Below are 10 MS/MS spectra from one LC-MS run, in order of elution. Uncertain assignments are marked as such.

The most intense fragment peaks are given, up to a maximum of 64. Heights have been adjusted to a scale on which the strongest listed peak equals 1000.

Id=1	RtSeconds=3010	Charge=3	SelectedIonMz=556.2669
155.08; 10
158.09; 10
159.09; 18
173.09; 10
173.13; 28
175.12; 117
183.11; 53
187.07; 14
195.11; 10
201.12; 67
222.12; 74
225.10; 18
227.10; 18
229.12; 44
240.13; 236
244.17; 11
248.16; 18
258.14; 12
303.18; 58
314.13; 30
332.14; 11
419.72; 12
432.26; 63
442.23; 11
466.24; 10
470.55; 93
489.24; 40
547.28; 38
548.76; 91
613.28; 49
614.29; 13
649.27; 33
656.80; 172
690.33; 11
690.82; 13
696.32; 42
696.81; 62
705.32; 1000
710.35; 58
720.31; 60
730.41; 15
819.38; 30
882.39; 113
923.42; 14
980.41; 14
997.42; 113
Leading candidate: EKPSEGVVVAC[+57.0215]GEGAR plus a sodium ion in place of a proton (+21.982 Da), site not determined [fairly confident]
Annotation:
158.09	y1-NH3
175.12	y1
187.07	int(GE)
240.13	b2-H2O
258.14	b2
303.18	y3
442.23	b4
470.55	y14^3
489.24	y5
613.28	y12^2
649.27	y6
656.80	y13^2
696.32	y14-H2O^2
696.81	y14-NH3^2
705.32	y14^2
720.31	y7
819.38	y8

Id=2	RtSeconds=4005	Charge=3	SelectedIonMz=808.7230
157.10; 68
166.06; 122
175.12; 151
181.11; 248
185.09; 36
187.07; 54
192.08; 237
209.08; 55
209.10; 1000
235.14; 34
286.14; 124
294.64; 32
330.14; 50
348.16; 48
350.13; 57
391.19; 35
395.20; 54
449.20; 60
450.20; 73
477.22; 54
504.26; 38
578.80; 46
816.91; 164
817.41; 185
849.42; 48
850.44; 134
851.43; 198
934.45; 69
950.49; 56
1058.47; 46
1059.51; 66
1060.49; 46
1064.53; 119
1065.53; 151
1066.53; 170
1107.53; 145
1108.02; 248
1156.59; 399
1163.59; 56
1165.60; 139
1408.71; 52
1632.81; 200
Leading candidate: AHPSYYAPQGGHPGQEQLLTDR at M+2 [tentative]
Annotation:
157.10	int(PS-CO)
175.12	y1
181.11	a2
185.09	int(PS)
209.10	b2
391.19	y3
477.22	int(PQGGH)
578.80	y10^2
816.91	y15^2
817.41	y15^2 isotope
1107.53	y20^2
1108.02	y20^2 isotope
1156.59	y10
1632.81	y15

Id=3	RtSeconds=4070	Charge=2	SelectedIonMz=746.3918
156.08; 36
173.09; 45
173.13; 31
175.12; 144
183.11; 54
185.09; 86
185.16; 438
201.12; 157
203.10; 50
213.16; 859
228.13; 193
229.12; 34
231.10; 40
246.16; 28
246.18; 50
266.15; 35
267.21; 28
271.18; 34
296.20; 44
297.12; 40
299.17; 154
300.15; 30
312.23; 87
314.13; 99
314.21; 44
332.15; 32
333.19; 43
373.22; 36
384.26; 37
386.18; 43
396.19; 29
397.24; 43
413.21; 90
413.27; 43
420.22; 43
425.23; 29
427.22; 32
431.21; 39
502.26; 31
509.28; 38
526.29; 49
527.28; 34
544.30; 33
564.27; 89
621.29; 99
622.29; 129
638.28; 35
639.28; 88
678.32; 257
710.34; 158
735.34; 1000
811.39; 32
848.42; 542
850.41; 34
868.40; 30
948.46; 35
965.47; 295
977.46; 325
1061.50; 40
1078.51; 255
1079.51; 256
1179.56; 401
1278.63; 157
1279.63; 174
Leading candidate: VLVTTELGGGGSSSAR at M+1 [confident]
Annotation:
173.13	int(VT-CO)
175.12	y1
183.11	int(VT-H2O)
185.09	int(TT-H2O)
185.16	a2
201.12	int(VT)
203.10	int(TT)
213.16	b2
228.13	int(LGG)
231.10	int(TE)
246.16	y2
296.20	int(LVT-H2O)
300.15	int(ELG)
312.23	b3
314.13	int(TTE-H2O)
314.21	int(LVT)
332.15	int(TTE)
333.19	y3
413.27	b4
420.22	y4
431.21	int(VTTE)
564.27	y6
621.29	y7
622.29	y7 isotope
678.32	y8
735.34	y9
848.42	y10
977.46	y11
1078.51	y12
1079.51	y12 isotope
1179.56	y13
1278.63	y14
1279.63	y14 isotope

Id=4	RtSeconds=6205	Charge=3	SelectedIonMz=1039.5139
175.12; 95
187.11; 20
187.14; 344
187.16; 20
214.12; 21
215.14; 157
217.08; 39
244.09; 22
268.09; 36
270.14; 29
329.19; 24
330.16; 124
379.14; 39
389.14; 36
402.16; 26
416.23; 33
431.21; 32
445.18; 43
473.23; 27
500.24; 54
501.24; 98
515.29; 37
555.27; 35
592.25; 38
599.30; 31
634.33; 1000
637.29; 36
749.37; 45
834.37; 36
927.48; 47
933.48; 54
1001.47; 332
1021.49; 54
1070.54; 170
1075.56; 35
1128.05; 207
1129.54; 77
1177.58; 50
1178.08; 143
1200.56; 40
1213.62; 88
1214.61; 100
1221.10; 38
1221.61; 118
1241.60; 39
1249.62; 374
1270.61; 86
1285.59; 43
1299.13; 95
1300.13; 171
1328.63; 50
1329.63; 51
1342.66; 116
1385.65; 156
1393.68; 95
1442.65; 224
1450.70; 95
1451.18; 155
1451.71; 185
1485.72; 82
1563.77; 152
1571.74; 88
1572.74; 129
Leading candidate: TLDTSVGSVTITRPDGGEDVLPMEEVSPGR at M+2 [confident]
Annotation:
175.12	y1
187.11	int(SV)
187.14	a2
215.14	b2
217.08	int(DT)
244.09	int(GGE)
329.19	y3
330.16	b3
416.23	y4
431.21	b4
500.24	b5-H2O
501.24	y9^2
515.29	y5
599.30	b6-H2O
1001.47	y9
1128.05	y21^2
1177.58	y22^2
1178.08	y22^2 isotope
1213.62	y11
1221.10	y23^2
1221.61	y23^2 isotope
1249.62	y24^2
1299.13	y25^2
1328.63	y12
1329.63	y12 isotope
1342.66	y26^2
1393.68	b27^2
1450.70	y28^2
1571.74	y15
1572.74	y15 isotope

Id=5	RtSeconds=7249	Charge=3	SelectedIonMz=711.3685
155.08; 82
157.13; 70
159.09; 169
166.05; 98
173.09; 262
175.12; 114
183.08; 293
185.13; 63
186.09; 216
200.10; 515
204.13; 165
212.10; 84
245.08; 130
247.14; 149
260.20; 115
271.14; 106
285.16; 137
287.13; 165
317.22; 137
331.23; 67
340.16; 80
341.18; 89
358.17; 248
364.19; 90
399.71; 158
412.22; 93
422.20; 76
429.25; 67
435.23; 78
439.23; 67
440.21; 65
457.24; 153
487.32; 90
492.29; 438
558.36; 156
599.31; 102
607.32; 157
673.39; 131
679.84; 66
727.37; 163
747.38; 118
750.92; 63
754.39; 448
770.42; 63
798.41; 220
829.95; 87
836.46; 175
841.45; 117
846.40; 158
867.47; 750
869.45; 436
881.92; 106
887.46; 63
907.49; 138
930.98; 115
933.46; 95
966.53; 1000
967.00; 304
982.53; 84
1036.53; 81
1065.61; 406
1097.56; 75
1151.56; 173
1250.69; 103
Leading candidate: AQASDSAIEDELRTEIAALK at M+1 [fairly confident]
Annotation:
183.08	b2-NH3
200.10	b2
260.20	y2
271.14	b3
331.23	y3
340.16	b4-H2O
358.17	b4
750.92	y13^2
829.95	y15^2
887.46	y16^2
930.98	y17^2

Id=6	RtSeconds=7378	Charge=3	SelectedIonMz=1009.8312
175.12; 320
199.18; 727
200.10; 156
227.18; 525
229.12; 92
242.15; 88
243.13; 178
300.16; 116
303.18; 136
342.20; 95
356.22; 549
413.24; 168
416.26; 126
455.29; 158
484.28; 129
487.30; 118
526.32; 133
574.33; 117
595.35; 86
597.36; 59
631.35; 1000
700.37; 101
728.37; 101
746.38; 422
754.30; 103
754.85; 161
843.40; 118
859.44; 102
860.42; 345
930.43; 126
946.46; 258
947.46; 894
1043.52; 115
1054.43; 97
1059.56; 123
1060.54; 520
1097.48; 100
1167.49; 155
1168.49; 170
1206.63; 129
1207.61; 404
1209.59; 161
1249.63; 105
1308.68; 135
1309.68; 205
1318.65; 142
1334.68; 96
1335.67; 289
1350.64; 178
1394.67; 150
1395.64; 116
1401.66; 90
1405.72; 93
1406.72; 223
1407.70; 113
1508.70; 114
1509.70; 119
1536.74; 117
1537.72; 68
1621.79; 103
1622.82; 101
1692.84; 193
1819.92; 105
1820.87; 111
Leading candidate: IIEVAAGEC[+57.0215]HQWNLAQFLSNN[+0.9840]GSALQR [confident]
Annotation:
175.12	y1
199.18	a2
200.10	int(AQ)
227.18	b2
229.12	int(EV)
242.15	int(LQ)
243.13	int(IE)
300.16	int(EVA)
303.18	y2
342.20	int(IEV)
356.22	b3
413.24	int(IEVA)
416.26	y3
455.29	b4
487.30	y4
526.32	b5
574.33	y5
597.36	b6
631.35	y6
728.37	y7-H2O
746.38	y7
754.85	b13^2
843.40	y8-NH3
860.42	y8
930.43	y9-NH3
947.46	y9
1043.52	y10-NH3
1060.54	y10
1207.61	y11
1318.65	y12-NH3
1335.67	y12
1406.72	y13
1508.70	b13
1509.70	b13 isotope
1621.79	b14
1819.92	y16
1820.87	b16

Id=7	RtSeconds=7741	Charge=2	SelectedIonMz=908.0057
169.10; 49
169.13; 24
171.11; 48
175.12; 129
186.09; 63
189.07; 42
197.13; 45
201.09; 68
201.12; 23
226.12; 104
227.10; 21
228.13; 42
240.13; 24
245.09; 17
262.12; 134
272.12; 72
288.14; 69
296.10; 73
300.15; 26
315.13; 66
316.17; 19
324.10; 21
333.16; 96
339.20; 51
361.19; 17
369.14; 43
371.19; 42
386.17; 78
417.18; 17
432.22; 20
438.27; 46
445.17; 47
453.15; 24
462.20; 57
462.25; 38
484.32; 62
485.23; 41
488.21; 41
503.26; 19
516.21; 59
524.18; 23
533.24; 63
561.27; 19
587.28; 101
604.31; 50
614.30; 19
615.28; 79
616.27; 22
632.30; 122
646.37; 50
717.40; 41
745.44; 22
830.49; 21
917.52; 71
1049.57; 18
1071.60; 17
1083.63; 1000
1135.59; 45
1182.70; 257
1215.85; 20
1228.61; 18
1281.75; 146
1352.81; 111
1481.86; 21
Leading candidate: FNAEAVVPQIVAIGMVR at M+1 [confident]
Annotation:
169.13	int(VP-CO)
171.11	int(AV)
175.12	y1
186.09	int(NA)
189.07	int(GM)
197.13	int(VP)
201.09	int(AE)
226.12	int(PQ)
245.09	b2-NH3
262.12	b2
272.12	int(AEA)
288.14	int(GMV)
300.15	int(EAV)
315.13	int(NAE)
333.16	b3
339.20	int(PQI)
371.19	int(AEAV)
386.17	int(NAEA)
438.27	int(VPQI)
445.17	b4-NH3
462.20	b4
462.25	y4
516.21	b5-NH3
533.24	b5
614.30	b6-H2O
615.28	b6-NH3
632.30	b6
646.37	y6
745.44	y7
1083.63	y10
1182.70	y11
1281.75	y12
1352.81	y13
1481.86	y14

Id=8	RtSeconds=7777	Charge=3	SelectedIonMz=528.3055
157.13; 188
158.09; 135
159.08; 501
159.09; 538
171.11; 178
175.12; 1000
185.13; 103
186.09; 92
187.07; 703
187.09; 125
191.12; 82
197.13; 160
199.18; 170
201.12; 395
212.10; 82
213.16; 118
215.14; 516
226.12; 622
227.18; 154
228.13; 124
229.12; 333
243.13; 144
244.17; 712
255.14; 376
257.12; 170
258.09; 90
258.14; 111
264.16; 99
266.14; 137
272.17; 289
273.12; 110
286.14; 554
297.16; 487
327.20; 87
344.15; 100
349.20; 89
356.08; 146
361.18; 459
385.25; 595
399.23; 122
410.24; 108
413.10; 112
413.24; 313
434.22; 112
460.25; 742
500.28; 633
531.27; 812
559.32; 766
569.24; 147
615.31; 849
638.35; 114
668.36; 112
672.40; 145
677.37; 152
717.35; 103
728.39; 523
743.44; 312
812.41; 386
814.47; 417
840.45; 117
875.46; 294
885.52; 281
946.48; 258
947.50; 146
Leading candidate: DAVLLNAAAALVVADR at M+1 [confident]
Annotation:
158.09	y1-NH3
159.08	a2
175.12	y1
187.07	b2
257.12	int(NAA)
258.14	a3
273.12	y2-NH3
286.14	b3
327.20	int(AAAL)
344.15	y3-NH3
361.18	y3
399.23	b4
460.25	y4
559.32	y5
672.40	y6
743.44	y7
814.47	y8
885.52	y9

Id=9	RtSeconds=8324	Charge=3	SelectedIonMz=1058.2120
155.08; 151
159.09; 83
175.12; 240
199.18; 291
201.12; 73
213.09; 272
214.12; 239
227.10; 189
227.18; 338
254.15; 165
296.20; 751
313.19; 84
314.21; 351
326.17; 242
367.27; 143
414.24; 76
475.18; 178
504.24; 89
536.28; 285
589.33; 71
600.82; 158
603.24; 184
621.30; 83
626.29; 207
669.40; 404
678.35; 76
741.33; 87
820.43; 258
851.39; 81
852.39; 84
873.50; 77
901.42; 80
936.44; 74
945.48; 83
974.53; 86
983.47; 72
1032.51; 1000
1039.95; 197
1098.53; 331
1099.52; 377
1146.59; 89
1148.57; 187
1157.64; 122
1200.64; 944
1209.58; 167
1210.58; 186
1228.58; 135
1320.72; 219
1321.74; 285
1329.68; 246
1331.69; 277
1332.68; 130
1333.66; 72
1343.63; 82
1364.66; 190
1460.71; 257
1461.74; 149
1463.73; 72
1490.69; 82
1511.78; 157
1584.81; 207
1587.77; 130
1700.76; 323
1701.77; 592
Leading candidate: VNVTSPNGTTQAALEVLM[+15.9949]EPETGFPGLLNR at M+1 [leaning] or VNVTSPN[+0.9840]GTTQAALEVLM[+15.9949]EPETGFPGLLNR [doubtful]
The extra dalton could be deamidation or an isotope peak.
Annotation for the first candidate:
175.12	y1
214.12	b2
313.19	b3
414.24	b4
600.82	y11^2
669.40	y6
873.50	y8
974.53	y9
1200.64	y11
1329.68	y12

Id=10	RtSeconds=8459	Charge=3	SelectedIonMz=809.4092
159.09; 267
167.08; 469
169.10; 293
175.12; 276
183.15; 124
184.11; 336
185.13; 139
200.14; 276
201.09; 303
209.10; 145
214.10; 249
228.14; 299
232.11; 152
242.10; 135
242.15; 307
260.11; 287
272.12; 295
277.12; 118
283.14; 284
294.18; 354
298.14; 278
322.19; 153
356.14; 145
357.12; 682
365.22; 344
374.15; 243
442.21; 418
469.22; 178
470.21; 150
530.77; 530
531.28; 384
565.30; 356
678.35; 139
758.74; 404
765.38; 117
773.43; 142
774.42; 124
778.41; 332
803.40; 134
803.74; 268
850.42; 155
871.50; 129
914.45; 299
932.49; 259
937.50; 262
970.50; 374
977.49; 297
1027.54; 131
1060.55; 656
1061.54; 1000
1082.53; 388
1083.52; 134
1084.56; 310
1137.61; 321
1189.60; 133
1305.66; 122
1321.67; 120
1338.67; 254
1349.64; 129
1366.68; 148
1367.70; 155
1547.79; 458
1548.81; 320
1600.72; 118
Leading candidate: no confident match

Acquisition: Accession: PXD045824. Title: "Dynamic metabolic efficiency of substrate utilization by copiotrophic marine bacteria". The study covers Alteromonas macleodii and Ruegeria pomeroyi DSS-3. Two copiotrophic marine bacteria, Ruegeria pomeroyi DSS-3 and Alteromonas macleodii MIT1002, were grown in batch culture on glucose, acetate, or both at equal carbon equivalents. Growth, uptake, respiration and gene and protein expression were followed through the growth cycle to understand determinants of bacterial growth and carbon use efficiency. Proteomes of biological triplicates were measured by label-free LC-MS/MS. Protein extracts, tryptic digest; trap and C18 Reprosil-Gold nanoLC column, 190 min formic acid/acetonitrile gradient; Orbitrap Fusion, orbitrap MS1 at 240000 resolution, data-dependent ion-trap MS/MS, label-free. Recorded for this sample: strain: DSS-3; material: cells; medium: acetate. Proteolysis was carried out with trypsin. Spectra were acquired on Orbitrap Fusion.